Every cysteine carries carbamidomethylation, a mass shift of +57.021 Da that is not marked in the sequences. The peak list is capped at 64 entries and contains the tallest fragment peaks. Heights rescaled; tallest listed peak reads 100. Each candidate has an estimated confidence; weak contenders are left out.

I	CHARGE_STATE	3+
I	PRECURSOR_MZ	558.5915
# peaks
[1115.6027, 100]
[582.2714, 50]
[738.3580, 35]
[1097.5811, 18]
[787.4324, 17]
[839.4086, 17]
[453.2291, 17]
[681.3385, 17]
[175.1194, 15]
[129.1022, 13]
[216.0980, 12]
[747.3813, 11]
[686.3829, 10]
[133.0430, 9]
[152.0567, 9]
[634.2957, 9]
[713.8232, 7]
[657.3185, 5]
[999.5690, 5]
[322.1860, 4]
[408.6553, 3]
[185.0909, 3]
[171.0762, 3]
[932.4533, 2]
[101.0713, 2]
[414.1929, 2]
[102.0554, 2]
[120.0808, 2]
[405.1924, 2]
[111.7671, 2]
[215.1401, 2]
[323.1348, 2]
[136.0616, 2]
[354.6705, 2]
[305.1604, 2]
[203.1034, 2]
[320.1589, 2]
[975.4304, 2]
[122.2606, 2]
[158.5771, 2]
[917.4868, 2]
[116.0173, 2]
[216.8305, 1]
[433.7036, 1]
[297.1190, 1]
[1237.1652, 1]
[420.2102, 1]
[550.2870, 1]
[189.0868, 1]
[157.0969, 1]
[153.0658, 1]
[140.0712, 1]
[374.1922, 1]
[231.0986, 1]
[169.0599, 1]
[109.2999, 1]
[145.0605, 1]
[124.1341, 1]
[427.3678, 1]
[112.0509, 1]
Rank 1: ETQKSTCTGVEMFR
Conf.: 0.99
Mass error: -1.3 ppm; Share of listed intensity explained: 47%; Cleavages seen: 8 of 13; Protein match: Elongation factor Tu (tufA, P0A6N3); Organism: Escherichia coli; Measured neutral mass: 1672.753 Da; Residues whose order the peaks leave open: E1-T2, Q3-C7
Peaks accounted for: 175.12: y1, 322.19: y2, 453.23: y3, 582.27: y4, 681.34: y5, 738.36: y6, 839.41: y7, 420.21: y7^2+, 231.10: b2, 305.16: y2-17, 713.82: y12-17^2+, 657.32: b6-18, 975.43: b9-18, 102.06: a1, 203.10: a2, 129.10: GV-28 internal, 157.10: GV internal, 171.08: ST-18 internal, 189.09: ST internal, 101.07: immonium Q, 120.08: immonium F, 133.04: immonium C(cam)

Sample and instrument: Derived from Escherichia coli. The study asks which proteins localize E. coli mRNAs to the cell poles. Polar transcripts tagged with MS2 binding sites, or an untagged binding-site control, were expressed in a minicell-producing strain. Proteins bound to MS2-GFP were pulled down from purified minicells with anti-GFP and identified by LC-MS/MS. Recorded for this sample: strain: chi1488 (minicell-producing); material: minicells (cell poles); extract: anti-GFP pull-down of MS2-GFP-bound RNA, on-bead tryptic digest. The protease used was trypsin. MS used: Q Exactive Plus. Note that fragments of known charge are reported as if singly charged.